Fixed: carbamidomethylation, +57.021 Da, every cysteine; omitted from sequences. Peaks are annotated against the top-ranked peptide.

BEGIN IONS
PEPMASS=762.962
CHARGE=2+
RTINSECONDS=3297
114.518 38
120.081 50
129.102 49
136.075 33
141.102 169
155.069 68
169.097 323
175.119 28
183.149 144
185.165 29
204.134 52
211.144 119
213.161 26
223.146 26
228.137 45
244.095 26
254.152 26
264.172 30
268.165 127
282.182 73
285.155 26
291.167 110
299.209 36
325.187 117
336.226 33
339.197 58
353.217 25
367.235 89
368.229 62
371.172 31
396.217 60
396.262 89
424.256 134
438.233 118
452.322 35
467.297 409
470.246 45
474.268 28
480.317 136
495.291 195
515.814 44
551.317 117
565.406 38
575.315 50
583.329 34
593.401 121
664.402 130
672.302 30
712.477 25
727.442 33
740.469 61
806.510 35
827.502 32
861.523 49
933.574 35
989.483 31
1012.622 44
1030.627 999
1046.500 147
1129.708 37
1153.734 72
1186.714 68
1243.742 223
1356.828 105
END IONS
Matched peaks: 204.134 y2 +GK; 291.167 y3 +S; 438.233 y4 +F; 551.317 y5 +L; 664.402 y6 +L; 933.574 y9 +GLV; 467.297 y9++; 1030.627 y10 +P; 515.814 y10++; 1129.708 y11 +V; 1186.714 y12 +G; 1243.742 y13 +G; 1356.828 y14 +L; 727.442 y15++ +P; 169.097 b2 +AP; 282.182 b3 +L; 339.197 b4 +G; 396.217 b5 +G; 495.291 b6 +V; 861.523 b10; 129.102 y1-H2O; 1012.622 y10-H2O; 264.172 b3-H2O; 141.102 a2; 368.229 a5; 183.149 internal PL-CO; 185.165 internal LV-CO; 211.144 internal PL; 213.161 internal LV; 254.152 internal GVP; 268.165 internal PLG; 325.187 internal PLGG; 367.235 internal VPGL; 424.256 internal PLGGV; 480.317 internal PGLVL; 593.401 internal PGLVLL; 120.081 F immonium
What it could be:
1. APLGGVPGLVLLFSGK | 99%
PTMs: none
Calculated mass: 1523.9076 Da
Bond coverage: 12 of 15
Source protein: Phosphomevalonate kinase (PMVK, Q2KIU2)
Protein positions: 2-17
Measured neutral mass: 1523.909 Da
Residues whose order the peaks leave open: G8-V10, G15-K16

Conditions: Sample origin: Bos taurus. Rumen epithelium ground in liquid nitrogen, lysed in urea buffer, reduced, alkylated, acetone precipitated, trypsin digested and C18 desalted. Label-free nanoLC-MS/MS on a C18 column with a Q Exactive HF, data-dependent top-40 HCD. Conditions of this sample: strain: Holstein; material: rumen epithelium. The digestion used trypsin. MS instrument: Q Exactive HF | fragmentation: HCD.